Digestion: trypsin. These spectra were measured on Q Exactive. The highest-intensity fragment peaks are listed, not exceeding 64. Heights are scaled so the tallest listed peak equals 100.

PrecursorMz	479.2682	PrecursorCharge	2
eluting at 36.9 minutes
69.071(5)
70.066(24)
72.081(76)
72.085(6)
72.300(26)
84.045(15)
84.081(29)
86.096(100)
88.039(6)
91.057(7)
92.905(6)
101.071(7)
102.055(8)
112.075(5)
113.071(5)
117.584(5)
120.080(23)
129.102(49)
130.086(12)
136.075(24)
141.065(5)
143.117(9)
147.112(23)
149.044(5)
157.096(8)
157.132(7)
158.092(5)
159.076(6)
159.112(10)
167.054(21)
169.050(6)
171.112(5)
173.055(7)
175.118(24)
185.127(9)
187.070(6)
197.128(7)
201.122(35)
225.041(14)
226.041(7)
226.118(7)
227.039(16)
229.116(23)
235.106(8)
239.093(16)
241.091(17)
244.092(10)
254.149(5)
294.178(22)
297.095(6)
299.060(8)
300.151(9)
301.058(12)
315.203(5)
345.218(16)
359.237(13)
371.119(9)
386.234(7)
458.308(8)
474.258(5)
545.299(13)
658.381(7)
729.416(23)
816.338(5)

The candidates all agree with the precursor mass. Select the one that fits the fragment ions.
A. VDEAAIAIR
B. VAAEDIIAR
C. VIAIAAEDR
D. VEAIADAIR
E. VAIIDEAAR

Answer: D (VEAIADAIR). Matched b and y fragment ions: 2 for A, 4 for B, 1 for C, 8 for D and 2 for E.

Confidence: 99%
Peak identities:
| m/z | ion |
|---|---|
| 72.081 | imm. V |
| 84.045 | imm. E-H2O |
| 86.096 | imm. L/I |
| 88.039 | imm. D |
| 102.055 | imm. E |
| 158.092 | y1-NH3 |
| 175.118 | y1 |
| 201.122 | a2 |
| 229.116 | b2 |
| 300.151 | b3 |
| 359.237 | y3 |
| 474.258 | y4 |
| 545.299 | y5 |
| 658.381 | y6 |
| 729.416 | y7 |